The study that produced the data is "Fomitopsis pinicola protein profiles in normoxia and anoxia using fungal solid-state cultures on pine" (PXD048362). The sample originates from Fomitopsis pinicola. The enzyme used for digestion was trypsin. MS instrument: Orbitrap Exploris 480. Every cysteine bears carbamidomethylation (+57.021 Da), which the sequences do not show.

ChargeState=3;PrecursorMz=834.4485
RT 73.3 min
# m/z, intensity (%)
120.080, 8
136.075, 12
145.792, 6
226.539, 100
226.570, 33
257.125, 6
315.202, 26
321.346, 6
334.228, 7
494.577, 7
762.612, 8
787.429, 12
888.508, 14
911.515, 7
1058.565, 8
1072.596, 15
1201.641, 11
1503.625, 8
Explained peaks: 888.508 is y9+; 1201.641 is y23++; 1058.565 is b10+; 911.515 is b9+
Peptide: VVIRDTGIGM[+15.9949]SPEELTANLGTLAK, 60%; alternatively none of these, 40%
Neutral mass: 2500.324 Da